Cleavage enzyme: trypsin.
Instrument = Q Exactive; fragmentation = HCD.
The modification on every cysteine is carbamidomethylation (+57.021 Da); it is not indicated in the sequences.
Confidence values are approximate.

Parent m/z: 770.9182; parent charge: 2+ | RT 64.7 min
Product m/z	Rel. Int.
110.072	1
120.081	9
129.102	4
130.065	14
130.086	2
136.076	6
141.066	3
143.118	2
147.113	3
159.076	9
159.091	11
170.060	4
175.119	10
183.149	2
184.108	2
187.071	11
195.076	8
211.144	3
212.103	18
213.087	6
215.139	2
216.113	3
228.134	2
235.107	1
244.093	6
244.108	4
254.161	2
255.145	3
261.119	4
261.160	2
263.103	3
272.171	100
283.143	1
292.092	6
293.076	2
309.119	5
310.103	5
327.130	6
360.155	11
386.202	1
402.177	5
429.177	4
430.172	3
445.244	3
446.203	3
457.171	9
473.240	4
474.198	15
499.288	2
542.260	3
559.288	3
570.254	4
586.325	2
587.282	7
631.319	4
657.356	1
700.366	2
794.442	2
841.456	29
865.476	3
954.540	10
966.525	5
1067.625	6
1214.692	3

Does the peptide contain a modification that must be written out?
None.

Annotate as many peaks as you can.
ion	m/z
y1 +R	175.119
y2 +P	272.171
y5 +PFD	631.319
y7 +PL	841.456
y8 +L	954.540
y9 +I	1067.625
y10 +F	1214.692
b2 +NP	212.103
b3 +D	327.130
b4 +F	474.198
b5 +I	587.282
b6 +L	700.366
y2-H2O	254.161
y2-NH3	255.145
b2-NH3	195.076
b3-H2O	309.119
b3-NH3	310.103
b4-NH3	457.171
b5-NH3	570.254
a2	184.108
a4	446.203
a5	559.288
int. LP-CO	183.149
int. LP	211.144
int. PD	213.087
int. DF-CO	235.107
int. FI	261.160
int. DF	263.103
int. PDF	360.155
int. PDFI	473.240
int. PDFIL	586.325
imm F	120.081

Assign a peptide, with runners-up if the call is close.
NPDFILPLPFDPR 0.99

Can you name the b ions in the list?
b2, b3, b4, b5 and b6.

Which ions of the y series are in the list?
y1, y2, y5, y7, y8, y9 and y10.